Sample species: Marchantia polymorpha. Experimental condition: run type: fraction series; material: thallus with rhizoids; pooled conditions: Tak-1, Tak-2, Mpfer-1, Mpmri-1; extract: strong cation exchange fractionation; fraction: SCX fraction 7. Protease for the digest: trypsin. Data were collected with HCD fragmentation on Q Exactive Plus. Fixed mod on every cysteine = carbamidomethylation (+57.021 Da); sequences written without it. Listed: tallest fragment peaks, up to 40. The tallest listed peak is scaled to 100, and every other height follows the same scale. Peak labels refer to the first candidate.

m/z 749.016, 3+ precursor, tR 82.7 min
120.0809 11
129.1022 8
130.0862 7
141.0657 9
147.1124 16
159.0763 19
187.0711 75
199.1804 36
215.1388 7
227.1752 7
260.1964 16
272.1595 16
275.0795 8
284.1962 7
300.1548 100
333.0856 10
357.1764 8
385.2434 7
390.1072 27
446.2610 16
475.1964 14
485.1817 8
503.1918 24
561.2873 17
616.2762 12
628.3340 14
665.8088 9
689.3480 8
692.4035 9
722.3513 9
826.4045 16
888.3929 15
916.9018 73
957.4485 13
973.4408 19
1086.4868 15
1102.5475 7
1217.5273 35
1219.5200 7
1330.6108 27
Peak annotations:
y1+ +K: 147.1124
y2+ +L: 260.1964
y4+ +GE: 446.2610
y5+ +N(+0.98): 561.2873
y6+ +Q: 689.3480
y7+ +H: 826.4045
y8+ +M: 957.4485
y9+ +E: 1086.4868
y10+ +M: 1217.5273
y11+ +I: 1330.6108
y11++: 665.8088
y12++ +I: 722.3513
y15++ +GCD: 888.3929
y16++ +G: 916.9018
y17++ +I: 973.4408
b2+ +GE: 187.0711
b3+ +L: 300.1548
y1-H2O+: 129.1022
y1-NH3+: 130.0862
a2+: 159.0763
a3+: 272.1595
int LI-CO: 199.1804
int LI: 227.1752
int GGC: 275.0795
int LIG: 284.1962
int GCD: 333.0856
int GGCD: 390.1072
Candidate peptides:
- GELIGGCDIIMEMHQN(+0.98)GELK: near certain, 99%
Modifications: deamidation on N16
Elemental formula: C93H153N25O33S3
Bonds covered: 15 of 19
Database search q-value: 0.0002
Protein: Thioredoxin domain-containing protein (AXG93_17s1020, A0A176VHX6)
Residues: 367-386
Organism: Marchantia polymorpha
Measured neutral mass: 2244.026 Da